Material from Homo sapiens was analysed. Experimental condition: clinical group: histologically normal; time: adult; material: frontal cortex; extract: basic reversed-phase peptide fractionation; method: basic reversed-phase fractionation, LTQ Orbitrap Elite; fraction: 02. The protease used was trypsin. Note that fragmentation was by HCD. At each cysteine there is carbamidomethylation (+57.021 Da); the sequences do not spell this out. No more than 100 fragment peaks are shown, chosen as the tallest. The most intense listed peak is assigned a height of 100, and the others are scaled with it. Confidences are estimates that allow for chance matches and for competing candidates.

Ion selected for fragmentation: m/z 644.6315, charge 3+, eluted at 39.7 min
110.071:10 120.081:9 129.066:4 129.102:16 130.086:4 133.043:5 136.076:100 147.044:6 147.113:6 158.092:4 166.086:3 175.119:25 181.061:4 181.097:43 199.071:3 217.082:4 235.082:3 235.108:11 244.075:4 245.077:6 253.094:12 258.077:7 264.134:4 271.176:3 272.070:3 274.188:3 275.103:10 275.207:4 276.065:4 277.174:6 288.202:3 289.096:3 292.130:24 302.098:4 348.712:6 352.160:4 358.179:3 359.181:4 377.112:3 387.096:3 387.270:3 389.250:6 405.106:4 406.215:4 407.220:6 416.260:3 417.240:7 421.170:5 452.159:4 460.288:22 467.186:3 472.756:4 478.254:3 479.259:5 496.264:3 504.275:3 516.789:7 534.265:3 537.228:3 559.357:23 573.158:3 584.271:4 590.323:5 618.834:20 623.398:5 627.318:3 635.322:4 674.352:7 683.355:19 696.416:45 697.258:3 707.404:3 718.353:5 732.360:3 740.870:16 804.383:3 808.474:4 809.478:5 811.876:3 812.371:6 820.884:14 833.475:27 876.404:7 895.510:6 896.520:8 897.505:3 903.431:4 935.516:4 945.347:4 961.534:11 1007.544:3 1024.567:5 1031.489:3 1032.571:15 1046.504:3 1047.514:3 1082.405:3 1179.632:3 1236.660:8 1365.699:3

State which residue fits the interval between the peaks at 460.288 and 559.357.
The gap comes to 99.069. The residue that fits is valine (V), residue mass 99.068.

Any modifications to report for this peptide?
Yes. Modification(s): deamidation on N4.

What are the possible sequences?
YQCN[+0.9840]EGFAQHHVATIR - 0.99

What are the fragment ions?
imm. H (110.071); imm. F (120.081); imm. C(cam) (133.043); imm. Y (136.076); y1-NH3 (158.092); y1 (175.119); int N[+0.9840]E-CO (217.082); int N[+0.9840]E (245.077); a2 (264.134); y2-NH3 (271.176); b2-NH3 (275.103); int CN[+0.9840] (276.065); y2 (288.202); int QC (289.096); b2 (292.130); int N[+0.9840]EG (302.098); y6++ (348.712); int CN[+0.9840]E-H2O (387.096); y3 (389.250); int CN[+0.9840]E (405.106); y7++ (417.240); b3 (452.159); y4 (460.288); y8-NH3++ (472.756); y9++ (516.789); y5 (559.357); y10++ (590.323); y11++ (618.834); y12-H2O++ (674.352); y12++ (683.355); y6 (696.416); y13-NH3++ (732.360); y13++ (740.870); y14-H2O++ (811.876); y14-NH3++ (812.371); y14++ (820.884); y7 (833.475); y15-NH3++ (876.404); y8 (961.534); y9 (1032.571); y10 (1179.632); y11 (1236.660); y12 (1365.699)

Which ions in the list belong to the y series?
y1, y2, y3, y4, y5, y6, y7, y8, y9, y10, y11, y12, y13 and y14.